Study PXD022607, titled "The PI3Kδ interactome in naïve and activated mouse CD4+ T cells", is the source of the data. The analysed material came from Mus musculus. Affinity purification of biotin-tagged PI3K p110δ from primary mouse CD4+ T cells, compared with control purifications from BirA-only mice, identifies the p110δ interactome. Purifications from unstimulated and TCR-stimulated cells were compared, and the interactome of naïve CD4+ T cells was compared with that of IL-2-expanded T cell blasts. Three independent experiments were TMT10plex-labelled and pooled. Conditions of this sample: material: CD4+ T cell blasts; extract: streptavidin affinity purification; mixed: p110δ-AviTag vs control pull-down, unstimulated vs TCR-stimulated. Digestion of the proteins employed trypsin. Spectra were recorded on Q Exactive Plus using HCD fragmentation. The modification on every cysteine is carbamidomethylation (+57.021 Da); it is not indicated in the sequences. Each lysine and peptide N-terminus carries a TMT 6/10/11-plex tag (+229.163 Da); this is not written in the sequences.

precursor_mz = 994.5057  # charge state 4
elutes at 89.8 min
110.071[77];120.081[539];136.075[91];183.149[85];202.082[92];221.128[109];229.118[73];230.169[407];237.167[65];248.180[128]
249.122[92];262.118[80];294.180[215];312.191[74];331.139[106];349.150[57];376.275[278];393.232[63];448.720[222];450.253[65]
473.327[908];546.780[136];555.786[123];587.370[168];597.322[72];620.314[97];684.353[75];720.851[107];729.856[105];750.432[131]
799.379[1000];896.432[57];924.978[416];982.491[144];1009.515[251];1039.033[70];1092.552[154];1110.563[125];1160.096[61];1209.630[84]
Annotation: 376.275 y1 +K, 473.327 y2 +P, 237.167 y2^2, 587.370 y3 +N, 750.432 y4 +Y, 924.978 y13^2, 982.491 y14^2 +N(+0.98), 1039.033 y15^2 +I, 1160.096 y17^2 +EL, 1209.630 y18^2 +V, 393.232 b1 +Y, 450.253 b2 +G, 597.322 b3 +F, 684.353 b4 +S, 799.379 b5 +D, 896.432 b6 +P, 1009.515 b7 +L, 1110.563 b8 +T, 1092.552 b8-H2O, 202.082 internal NS, 221.128 internal TF-CO, 229.118 internal VE, 249.122 internal TF, 262.118 internal FN, 294.180 internal PLT-H2O, 312.191 internal PLT, 331.139 internal FNS-H2O, 349.150 internal FNS, 110.071 imm(H), 120.081 imm(F), 136.075 imm(Y), 230.169 tag ion
Peptide candidates:
1. YGFSDPLTFNSVVELIN(+0.98)HYRNESLAQYNPK, 80%
2. YGFSDPLTFNSVVELINHYRN(+0.98)ESLAQYNPK, 10%
Source protein: Phosphatidylinositol 3-kinase regulatory subunit alpha (Pik3r1, P26450); Protein positions: 390-419; Observed mass: 3973.994 Da